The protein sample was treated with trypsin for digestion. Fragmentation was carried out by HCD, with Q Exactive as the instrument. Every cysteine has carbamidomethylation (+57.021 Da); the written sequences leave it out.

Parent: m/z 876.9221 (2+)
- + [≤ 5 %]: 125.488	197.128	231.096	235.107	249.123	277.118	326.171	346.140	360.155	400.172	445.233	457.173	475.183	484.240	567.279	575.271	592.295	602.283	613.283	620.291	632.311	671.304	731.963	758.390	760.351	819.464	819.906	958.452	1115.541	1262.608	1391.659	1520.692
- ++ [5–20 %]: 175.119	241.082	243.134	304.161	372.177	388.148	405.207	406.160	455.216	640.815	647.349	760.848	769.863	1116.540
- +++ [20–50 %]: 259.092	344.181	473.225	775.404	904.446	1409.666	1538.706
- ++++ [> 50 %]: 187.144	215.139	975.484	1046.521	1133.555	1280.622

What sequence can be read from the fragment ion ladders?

Taking the precursor at m/z 876.9221 with its charge of 2+, we get a neutral mass of 1751.830 Da.

We read the y series from the C-terminus, starting from water plus a proton (19.018):
y1 175.119: +156.101 = R
y2 304.161: +129.042 = E
y3 405.207: +101.046 = T
y? 647.349: +242.142 = a gap, perhaps E + L/I, or K + N
y? 775.404: +128.055 = Q
y? 904.446: +129.042 = E
y? 975.484: +71.038 = A
y? 1046.521: +71.037 = A
y? 1133.555: +87.034 = S
y? 1280.622: +147.067 = F
y? 1409.666: +129.044 = E
y? 1538.706: +129.040 = E
Spacing between the final y ion and MH+: 214.13 = a gap, perhaps L/I + T

b ladder, starting at 1.007 for a proton, read from the N-terminus:
b2 215.139: +214.132 = a gap, perhaps L/I + T
b3 344.181: +129.042 = E
b4 473.225: +129.044 = E
b5 620.291: +147.066 = F

Result: [214.132 Da]EEFSAAEQ[242.142 Da]TER, incomplete where a mass is shown.

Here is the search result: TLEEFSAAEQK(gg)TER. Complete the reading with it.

214.132: TL, 214.132 by calculation
242.142: K(gg), 242.138 by calculation
Its calculated mass is 1751.833 Da, and the precursor gives 1751.830.

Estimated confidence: 99%
Interpreted peaks: [(175.119, "y1"), (187.144, "a2"), (197.128, "b2-H2O"), (215.139, "b2"), (231.096, "internal TE"), (235.107, "internal FS"), (241.082, "internal EE-H2O"), (243.134, "internal LE"), (249.123, "internal EF-CO"), (259.092, "internal EE"), (277.118, "internal EF"), (304.161, "y2"), (326.171, "b3-H2O"), (344.181, "b3"), (372.177, "internal LEE"), (388.148, "internal EEF-H2O"), (405.207, "y3"), (406.160, "internal EEF"), (455.216, "b4-H2O"), (473.225, "b4"), (567.279, "y9++"), (592.295, "a5"), (602.283, "b5-H2O"), (620.291, "b5"), (640.815, "y10++"), (647.349, "y4"), (760.351, "b7-H2O"), (760.848, "y12-H2O++"), (769.863, "y12++"), (775.404, "y5"), (904.446, "y6"), (958.452, "y7-NH3"), (975.484, "y7"), (1046.521, "y8"), (1115.541, "y9-H2O"), (1133.555, "y9"), (1262.608, "y10-H2O"), (1280.622, "y10"), (1391.659, "y11-H2O"), (1409.666, "y11"), (1520.692, "y12-H2O"), (1538.706, "y12")]